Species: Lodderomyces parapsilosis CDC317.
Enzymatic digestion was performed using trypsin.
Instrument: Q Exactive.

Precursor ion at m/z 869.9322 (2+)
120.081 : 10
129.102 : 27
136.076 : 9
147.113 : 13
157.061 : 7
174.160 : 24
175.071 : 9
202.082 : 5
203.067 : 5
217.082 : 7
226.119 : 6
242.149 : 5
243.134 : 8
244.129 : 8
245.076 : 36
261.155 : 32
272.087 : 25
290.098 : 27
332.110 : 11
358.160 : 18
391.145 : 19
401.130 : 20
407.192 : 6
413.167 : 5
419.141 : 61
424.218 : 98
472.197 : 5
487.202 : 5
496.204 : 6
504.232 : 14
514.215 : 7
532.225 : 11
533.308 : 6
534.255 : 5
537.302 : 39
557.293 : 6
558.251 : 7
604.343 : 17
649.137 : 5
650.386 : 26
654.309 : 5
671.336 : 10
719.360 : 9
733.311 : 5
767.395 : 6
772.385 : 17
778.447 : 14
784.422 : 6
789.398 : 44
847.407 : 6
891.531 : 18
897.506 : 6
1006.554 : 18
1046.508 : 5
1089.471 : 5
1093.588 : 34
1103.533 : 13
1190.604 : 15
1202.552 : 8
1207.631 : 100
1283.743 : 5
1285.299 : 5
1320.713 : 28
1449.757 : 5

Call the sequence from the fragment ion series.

The precursor m/z of 869.9322 at charge 2+ translates to a neutral mass of 1737.850 Da.

y ions read from the C-terminal end; the starting point is water plus a proton (19.018):
y1 147.113: +128.095 = K
y2 261.155: +114.042 = N
y3 424.218: +163.063 = Y
y4 537.302: +113.084 = L/I
y5 650.386: +113.084 = L/I
y6 778.447: +128.061 = Q
y7 891.531: +113.084 = L/I
y8 1006.554: +115.023 = D
y9 1093.588: +87.034 = S
y10 1207.631: +114.043 = N
y11 1320.713: +113.082 = L/I
y12 1449.757: +129.044 = E
Last y ion to whole peptide (MH+): 289.10 = an unread stretch

b series from the N-terminal end, starting value H+ (1.007):
b2 175.071: +174.064 = a mass that would fit S + S
b3 290.098: +115.027 = D
b4 419.141: +129.043 = E
b5 532.225: +113.084 = L/I
b 1089.471: +557.246 = an unread stretch
b 1202.552: +113.081 = L/I

Partial sequence: [174.064]DELNSDLQLLYNK. Read L as L or I.

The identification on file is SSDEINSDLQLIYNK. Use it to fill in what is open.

174.064 = SS (calculated 174.064)
Whole peptide: calculated 1737.842 Da, measured 1737.850.

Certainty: 99%
Labelled peaks: 129.10 -> y_1-H2O+, 136.08 -> immonium Y, 147.11 -> y_1+, 157.06 -> b_2-H2O+, 175.07 -> b_2+, 202.08 -> internal-NS, 203.07 -> internal-SD, 217.08 -> internal-DE-CO, 242.15 -> internal-LQ, 243.13 -> internal-EI, 244.13 -> y_2-NH3+, 245.08 -> internal-DE, 261.16 -> y_2+, 272.09 -> b_3-H2O+, 290.10 -> b_3+, 332.11 -> internal-SDE, 358.16 -> internal-DEI, 391.15 -> a_4+, 401.13 -> b_4-H2O+, 407.19 -> y_3-NH3+, 419.14 -> b_4+, 424.22 -> y_3+, 504.23 -> a_5+, 514.22 -> b_5-H2O+, 532.23 -> b_5+, 537.30 -> y_4+, 650.39 -> y_5+, 778.45 -> y_6+, 891.53 -> y_7+, 1006.55 -> y_8+, 1089.47 -> b_10+, 1093.59 -> y_9+, 1190.60 -> y_10-NH3+, 1202.55 -> b_11+, 1207.63 -> y_10+, 1320.71 -> y_11+, 1449.76 -> y_12+